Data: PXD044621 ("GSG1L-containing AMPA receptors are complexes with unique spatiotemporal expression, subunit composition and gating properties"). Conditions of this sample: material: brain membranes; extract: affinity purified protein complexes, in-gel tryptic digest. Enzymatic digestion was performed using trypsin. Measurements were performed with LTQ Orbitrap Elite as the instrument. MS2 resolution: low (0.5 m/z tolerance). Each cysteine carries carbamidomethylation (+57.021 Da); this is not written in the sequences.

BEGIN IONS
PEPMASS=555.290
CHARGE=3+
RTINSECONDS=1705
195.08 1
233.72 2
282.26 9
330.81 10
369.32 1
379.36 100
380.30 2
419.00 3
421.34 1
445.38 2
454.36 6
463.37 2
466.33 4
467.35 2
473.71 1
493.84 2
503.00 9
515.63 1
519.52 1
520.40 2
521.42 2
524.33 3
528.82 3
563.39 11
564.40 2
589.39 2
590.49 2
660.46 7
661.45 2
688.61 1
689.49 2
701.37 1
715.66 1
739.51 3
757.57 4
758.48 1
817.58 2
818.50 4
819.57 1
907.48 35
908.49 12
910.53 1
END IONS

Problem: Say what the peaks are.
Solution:
563.39 → y5
660.46 → y6
330.81 → y6^2+
757.57 → y7
379.36 → y7^2+
463.37 → y9^2+
419.00 → b9^2+
907.48 → b10
503.00 → b11^2+
818.50 → b9-18
282.26 → b3 or y5^2+
564.40 → y5 M+1
661.45 → y6 M+1
758.48 → y7 M+1
819.57 → b9-18 M+1
908.49 → b10 M+1

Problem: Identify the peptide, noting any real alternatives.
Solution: SGHLAGSEPAPPPPPPR, very high

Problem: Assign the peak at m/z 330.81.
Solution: m/z 330.81 is identified as y6^2+, representing the last 6 residues (PPPPPR), charge 2+.

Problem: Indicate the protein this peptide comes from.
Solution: Catenin delta 2 (Ctnnd2, F1M787), residues 210 to 226.

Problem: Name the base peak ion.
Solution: You are looking at y7^2+ at m/z 379.36, which corresponds to the last 7 residues (PPPPPPR), charge 2+.